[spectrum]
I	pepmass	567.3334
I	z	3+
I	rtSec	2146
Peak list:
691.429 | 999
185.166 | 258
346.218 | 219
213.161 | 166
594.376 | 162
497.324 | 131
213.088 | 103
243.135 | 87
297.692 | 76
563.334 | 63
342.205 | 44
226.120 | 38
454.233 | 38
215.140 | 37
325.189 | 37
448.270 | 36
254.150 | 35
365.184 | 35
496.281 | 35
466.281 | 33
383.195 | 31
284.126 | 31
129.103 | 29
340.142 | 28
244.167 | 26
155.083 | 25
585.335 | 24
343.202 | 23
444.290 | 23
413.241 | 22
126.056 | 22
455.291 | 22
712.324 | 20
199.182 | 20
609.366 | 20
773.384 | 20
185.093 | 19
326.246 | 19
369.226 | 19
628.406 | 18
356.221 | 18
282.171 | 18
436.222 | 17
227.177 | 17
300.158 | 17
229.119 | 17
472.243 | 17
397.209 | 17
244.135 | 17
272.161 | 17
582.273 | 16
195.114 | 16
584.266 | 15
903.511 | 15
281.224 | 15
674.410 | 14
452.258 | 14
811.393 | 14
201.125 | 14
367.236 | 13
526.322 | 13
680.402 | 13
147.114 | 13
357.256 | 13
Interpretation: VLLEVATAPDPPPRPK (high)
Chemical formula: C78H130N20O22
Monoisotopic mass: 1698.9669 Da
Precursor error: +6.8 ppm
Source protein: Helicase SRCAP (SRCAP, Q6ZRS2)
Taxon: Homo sapiens
Measured neutral mass: 1698.978 Da
Peak assignments: y1 (147.114), y2 (244.167), y4 (497.324), y5 (594.376), y5++ (297.692), y6 (691.429), y6++ (346.218), y8 (903.511), y8++ (452.258), b2 (213.161), b3 (326.246), b4 (455.291), y1-H2O (129.103), a2 (185.166), internal PD-CO (185.093), internal PP (195.114), internal LL-CO (199.182), internal EV-CO (201.125), internal PD (213.088), internal LE-CO (215.140), internal LL (227.177), internal EV (229.119), internal LE (243.135), internal VAT-H2O (254.150), internal VAT (272.161), internal APD (284.126), internal EVA (300.158), internal LEV (342.205), internal VATA (343.202), internal LLE (356.221), internal LEVA (413.241), internal PPPR (448.270)

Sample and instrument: This one is from Homo sapiens. The protein sample was treated with trypsin for digestion. MS/MS fragmentation: HCD.